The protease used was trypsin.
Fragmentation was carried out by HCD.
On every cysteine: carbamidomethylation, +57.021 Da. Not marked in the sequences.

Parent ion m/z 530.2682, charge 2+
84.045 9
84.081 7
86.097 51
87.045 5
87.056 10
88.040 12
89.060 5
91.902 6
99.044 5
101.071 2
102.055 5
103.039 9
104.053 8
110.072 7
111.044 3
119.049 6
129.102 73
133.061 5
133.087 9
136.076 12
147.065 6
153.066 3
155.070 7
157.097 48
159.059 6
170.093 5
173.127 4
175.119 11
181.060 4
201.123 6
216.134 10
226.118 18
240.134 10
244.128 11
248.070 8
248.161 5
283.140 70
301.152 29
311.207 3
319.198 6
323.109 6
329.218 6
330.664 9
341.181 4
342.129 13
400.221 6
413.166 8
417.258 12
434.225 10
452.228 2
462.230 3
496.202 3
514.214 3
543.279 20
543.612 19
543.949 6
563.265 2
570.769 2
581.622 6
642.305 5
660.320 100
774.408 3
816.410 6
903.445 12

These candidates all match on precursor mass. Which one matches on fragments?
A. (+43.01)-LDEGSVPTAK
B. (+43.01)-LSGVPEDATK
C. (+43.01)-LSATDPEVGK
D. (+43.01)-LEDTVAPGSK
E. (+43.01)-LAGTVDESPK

Choose B, (+43.01)-LSGVPEDATK. Matched b and y ions by option: 4 for A, 13 for B, 5 for C, 4 for D and 3 for E.

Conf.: 0.99
Labelled peaks:
248.16 → y2
319.20 → y3
434.23 → y4
563.27 → y5
660.32 → y6
330.66 → y6^2
816.41 → y8
903.45 → y9
452.23 → y9^2
157.10 → b1
244.13 → b2
301.15 → b3
400.22 → b4
642.31 → y6-H2O
226.12 → b2-H2O
283.14 → b3-H2O
129.10 → a1
216.13 → a2
341.18 → int(SGVP)
342.13 → int(PED)
413.17 → int(PEDA)
514.21 → int(PEDAT)
84.05 → Imm-E-H2O
84.08 → Imm-K-NH3
86.10 → Imm-L/I
88.04 → Imm-D
102.06 → Imm-E